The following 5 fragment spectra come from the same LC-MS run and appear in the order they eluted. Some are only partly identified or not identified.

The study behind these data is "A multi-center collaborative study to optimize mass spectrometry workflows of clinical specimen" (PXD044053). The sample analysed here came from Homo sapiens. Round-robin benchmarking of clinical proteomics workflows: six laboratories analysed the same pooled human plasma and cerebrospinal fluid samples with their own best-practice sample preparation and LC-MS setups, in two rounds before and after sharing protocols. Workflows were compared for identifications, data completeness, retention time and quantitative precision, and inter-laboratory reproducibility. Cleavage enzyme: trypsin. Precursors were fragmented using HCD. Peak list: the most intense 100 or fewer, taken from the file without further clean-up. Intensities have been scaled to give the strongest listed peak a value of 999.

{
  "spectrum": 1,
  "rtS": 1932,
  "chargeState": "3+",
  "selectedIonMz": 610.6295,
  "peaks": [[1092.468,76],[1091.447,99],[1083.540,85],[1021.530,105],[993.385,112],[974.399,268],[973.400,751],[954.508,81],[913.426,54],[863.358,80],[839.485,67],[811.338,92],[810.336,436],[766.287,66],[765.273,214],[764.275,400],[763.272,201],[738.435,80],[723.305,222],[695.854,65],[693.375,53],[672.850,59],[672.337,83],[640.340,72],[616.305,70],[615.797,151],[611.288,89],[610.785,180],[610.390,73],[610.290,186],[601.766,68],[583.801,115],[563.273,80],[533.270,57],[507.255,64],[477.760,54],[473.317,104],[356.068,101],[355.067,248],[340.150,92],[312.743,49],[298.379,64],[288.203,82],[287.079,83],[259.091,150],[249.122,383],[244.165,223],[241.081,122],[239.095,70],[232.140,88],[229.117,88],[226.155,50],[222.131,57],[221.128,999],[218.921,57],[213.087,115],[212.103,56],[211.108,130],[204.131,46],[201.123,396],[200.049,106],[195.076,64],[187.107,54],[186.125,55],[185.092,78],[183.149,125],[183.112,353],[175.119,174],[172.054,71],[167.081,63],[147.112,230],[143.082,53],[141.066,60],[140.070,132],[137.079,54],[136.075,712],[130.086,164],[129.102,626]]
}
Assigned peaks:
175.119 y1
288.203 y2
473.317 y3
738.435 y5
839.485 y6
954.508 y7
477.760 y7 2+
1083.540 y8
615.797 y9 2+
672.337 y10 2+
229.117 b2
533.270 y8-H2O 2+
583.801 y9-CH4SO 2+
640.340 y10-CH4SO 2+
211.108 b2-H2O
340.150 b3-H2O
201.123 a2
Suggested sequence: EVEELM(+15.99)EDTQHK(+57.02)LR (confidence 70%)

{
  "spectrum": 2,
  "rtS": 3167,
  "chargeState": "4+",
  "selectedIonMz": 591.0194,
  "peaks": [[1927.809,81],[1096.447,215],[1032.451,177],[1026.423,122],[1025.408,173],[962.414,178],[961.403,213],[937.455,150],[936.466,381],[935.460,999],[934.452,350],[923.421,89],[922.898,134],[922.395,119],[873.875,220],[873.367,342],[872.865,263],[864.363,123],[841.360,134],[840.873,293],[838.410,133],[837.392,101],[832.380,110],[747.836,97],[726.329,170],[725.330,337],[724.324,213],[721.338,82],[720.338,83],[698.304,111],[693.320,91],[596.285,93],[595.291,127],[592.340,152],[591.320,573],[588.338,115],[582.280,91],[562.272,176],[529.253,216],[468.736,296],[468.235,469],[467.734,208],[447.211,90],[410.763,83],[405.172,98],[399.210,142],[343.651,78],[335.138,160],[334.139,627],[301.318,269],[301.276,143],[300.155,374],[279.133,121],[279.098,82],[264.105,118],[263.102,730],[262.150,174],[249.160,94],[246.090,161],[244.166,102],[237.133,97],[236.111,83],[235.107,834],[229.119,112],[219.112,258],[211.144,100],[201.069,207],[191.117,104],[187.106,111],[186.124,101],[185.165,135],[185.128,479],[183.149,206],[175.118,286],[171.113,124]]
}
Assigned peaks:
175.118 y1
262.150 y2
399.210 y3
562.272 y4
1025.408 y8
1096.447 y9
698.304 y11 2+
872.865 y14 2+
922.395 y15 2+
185.128 b2
300.155 b3
1032.451 y9-CH4SO
840.873 y14-CH4SO 2+
864.363 y14-NH3 2+
873.367 y14 2+ 13C
873.875 y14 2+ 13C2
922.898 y15 2+ 13C
Suggested sequence: ALDFAVGEYNK(+57.02)ASNDM(+15.99)YHSR (confidence 70%)

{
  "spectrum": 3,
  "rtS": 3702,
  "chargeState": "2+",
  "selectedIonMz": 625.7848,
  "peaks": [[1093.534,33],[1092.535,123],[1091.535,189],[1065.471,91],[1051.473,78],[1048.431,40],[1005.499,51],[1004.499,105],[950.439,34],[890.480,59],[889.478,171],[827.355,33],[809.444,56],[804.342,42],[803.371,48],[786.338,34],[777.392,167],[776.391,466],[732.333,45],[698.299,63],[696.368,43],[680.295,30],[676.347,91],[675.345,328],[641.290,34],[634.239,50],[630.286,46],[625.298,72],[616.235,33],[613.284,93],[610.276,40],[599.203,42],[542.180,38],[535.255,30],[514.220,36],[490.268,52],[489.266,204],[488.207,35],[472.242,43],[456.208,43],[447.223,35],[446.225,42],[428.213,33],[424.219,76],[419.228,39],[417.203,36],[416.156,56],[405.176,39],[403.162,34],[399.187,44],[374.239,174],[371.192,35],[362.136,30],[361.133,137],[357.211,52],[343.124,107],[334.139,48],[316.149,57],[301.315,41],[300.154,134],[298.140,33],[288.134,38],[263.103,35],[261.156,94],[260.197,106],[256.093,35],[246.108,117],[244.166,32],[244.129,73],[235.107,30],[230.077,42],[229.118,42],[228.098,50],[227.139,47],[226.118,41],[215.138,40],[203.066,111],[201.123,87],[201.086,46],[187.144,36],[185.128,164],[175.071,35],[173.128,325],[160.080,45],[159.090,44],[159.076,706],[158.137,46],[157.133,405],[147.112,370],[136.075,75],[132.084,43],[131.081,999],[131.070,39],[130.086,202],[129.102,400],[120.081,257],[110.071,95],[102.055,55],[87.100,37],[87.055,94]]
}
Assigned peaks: -
Suggested sequence: unassigned

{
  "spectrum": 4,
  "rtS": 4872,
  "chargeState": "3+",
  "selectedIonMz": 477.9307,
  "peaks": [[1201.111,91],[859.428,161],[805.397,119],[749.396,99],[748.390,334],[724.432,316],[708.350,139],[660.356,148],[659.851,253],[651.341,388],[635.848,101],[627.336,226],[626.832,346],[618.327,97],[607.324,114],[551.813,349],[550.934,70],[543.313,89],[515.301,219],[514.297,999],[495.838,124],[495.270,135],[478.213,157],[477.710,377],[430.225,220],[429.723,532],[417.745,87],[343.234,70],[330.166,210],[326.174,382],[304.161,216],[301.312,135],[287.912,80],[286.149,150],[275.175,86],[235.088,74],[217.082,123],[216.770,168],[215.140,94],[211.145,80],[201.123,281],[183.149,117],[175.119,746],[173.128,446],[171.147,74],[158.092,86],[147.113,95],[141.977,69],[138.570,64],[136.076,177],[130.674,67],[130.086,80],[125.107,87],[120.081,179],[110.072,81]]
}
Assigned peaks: -
Suggested sequence: no peptide assigned

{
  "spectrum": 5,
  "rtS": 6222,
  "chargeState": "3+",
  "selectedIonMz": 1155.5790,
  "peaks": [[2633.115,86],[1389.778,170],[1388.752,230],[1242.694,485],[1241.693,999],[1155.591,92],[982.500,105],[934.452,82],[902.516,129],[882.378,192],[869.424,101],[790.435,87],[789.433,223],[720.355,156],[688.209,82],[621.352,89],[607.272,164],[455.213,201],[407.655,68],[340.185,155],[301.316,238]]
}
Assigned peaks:
789.433 y7
902.516 y8
1241.693 y11
621.352 y11 2+
1388.752 y12
607.272 b5
720.355 b6
934.452 b8
340.185 int. PEL
455.213 int. PELD
790.435 y7 13C
1242.694 y11 13C
Suggested sequence: YSDQLIVDM(+15.99)PTDNPELDLFPELIGTEEIIK at M+1 (confidence 50%)